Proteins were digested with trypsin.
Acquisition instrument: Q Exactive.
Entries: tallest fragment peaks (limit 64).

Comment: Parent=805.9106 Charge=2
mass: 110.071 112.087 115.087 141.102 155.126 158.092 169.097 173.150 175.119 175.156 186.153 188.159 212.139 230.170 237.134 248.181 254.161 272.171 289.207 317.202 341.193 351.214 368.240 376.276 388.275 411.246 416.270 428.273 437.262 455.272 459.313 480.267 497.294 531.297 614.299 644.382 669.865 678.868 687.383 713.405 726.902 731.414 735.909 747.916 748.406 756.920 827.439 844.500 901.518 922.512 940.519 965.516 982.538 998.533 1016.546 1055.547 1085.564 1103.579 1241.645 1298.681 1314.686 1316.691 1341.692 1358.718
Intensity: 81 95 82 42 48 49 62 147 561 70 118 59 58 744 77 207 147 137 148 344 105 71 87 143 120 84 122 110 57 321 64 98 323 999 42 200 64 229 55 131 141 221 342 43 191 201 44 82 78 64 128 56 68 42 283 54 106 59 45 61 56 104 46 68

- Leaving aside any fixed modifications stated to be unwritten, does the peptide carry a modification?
  Yes, list a TMT 6/10/11-plex tag on the N-terminus and phosphorylation on S9.

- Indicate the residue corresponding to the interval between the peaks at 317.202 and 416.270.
  Here the gap is 99.068, a match for valine (V) with its residue mass of 99.068.

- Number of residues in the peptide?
  12 residues.

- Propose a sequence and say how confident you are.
  [TMT6plex]-SVDISLGDS[Phospho]PRR [very high]

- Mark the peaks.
  112.087 [imm. R-NH3] | 158.092 [y1-NH3] | 175.119 [y1] | 230.170 [cleaved tag] | 254.161 [int(PR)] | 289.207 [a1] | 317.202 [b1] | 388.275 [a2] | 411.246 [y3-NH3] | 416.270 [b2] | 428.273 [y3] | 497.294 [y4-H3PO4] | 531.297 [b3] | 644.382 [b4] | 669.865 [b11-H3PO4++] | 713.405 [b5-H2O] | 731.414 [b5] | 756.920 [parent-H3PO4++] | 844.500 [b6] | 901.518 [b7] | 982.538 [y9-H3PO4] | 998.533 [b8-H2O] | 1016.546 [b8] | 1085.564 [b9-H3PO4]

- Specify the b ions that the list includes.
  b1, b2, b3, b4, b5, b6, b7 and b8.